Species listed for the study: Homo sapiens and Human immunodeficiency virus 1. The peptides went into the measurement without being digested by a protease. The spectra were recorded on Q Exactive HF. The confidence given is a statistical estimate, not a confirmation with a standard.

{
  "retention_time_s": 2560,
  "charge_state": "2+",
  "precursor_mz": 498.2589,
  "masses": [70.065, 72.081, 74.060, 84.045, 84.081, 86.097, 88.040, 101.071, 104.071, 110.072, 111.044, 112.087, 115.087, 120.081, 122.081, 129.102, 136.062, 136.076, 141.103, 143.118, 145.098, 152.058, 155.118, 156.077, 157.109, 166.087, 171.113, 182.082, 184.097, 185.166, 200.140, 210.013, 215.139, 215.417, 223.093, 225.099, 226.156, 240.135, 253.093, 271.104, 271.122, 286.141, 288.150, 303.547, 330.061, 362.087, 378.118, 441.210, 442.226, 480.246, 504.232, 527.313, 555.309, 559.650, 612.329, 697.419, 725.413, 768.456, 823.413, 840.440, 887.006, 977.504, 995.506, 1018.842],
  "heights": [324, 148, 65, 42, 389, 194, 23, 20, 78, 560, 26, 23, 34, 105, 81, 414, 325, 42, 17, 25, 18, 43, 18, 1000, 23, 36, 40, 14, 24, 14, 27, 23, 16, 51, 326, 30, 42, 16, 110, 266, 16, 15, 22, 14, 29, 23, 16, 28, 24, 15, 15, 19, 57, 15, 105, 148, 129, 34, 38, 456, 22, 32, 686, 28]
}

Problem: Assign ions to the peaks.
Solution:
- 70.065: imm. P
- 86.097: imm. L/I
- 88.040: imm. D
- 110.072: imm. H
- 112.087: imm. R-NH3
- 143.118: LG-CO internal
- 156.077: y1
- 171.113: LG internal
- 253.093: y2-H2O
- 271.104: y2
- 271.122: b2-NH3
- 286.141: GLD internal
- 288.150: b2
- 441.210: y4
- 442.226: b4
- 527.313: a5
- 555.309: b5
- 612.329: b6
- 697.419: a7
- 725.413: b7
- 823.413: b8-NH3
- 840.440: b8
- 995.506: precursor

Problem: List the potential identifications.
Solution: RMGPLGLDH - secure

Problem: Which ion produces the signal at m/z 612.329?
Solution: At m/z 612.329: b6, corresponding to the first 6 residues (RMGPLG), charge 1+.